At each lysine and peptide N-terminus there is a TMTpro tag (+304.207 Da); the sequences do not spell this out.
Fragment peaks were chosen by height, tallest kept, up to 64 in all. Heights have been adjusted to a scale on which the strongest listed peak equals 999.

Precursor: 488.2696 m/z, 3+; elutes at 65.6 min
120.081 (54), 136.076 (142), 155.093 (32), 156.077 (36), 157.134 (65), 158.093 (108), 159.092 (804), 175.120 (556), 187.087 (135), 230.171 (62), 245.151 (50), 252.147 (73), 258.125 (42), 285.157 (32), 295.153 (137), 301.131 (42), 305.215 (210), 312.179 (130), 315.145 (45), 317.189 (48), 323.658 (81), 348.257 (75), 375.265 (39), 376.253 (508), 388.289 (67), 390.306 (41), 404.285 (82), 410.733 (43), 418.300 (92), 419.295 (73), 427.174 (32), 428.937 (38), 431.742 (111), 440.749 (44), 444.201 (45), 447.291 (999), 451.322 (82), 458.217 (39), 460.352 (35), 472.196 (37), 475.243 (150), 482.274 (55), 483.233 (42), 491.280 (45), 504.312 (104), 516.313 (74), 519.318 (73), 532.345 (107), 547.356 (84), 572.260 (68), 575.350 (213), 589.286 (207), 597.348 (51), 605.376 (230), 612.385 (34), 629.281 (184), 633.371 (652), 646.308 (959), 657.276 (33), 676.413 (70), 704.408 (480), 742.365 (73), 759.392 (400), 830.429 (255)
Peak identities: 175.120 y1 +R; 312.179 y2 +H; 475.243 y3 +Y; 589.286 y4 +N; 646.308 y5 +G; 323.658 y5^2+; 759.392 y6 +L; 830.429 y7 +A; 376.253 b1 +A; 447.291 b2 +A; 633.371 b3 +W; 704.408 b4 +A; 158.093 y1-17; 295.153 y2-17; 458.217 y3-17; 572.260 y4-17; 629.281 y5-17; 315.145 y5-17^2+; 742.365 y6-17; 348.257 a1; 419.295 a2; 605.376 a3; 676.413 a4; 258.125 internal AW; 285.157 internal LGN; 301.131 internal YH; 472.196 internal GNYH; 136.076 imm. Y; 159.092 imm. W; 305.215 tag ion
Candidate peptides:
#1 AAWALGNYHR (confidence 99%)
Modifications: only the fixed ones; Formula: C61[13C]7H100N18[15N]2O16; Calculated mass: 1461.7802 Da; Explained intensity: 78%; Bond coverage: 9 of 9; Neutral mass: 1461.787 Da; Stretches of unproven order: none

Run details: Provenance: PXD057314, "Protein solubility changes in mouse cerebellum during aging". In terms of species, the sample is from Mus musculus. Experimental condition: run type: fraction series; material: cerebellum; fraction: 20. Cleaved with trypsin. Fragmentation: HCD; instrument: Orbitrap Exploris 480.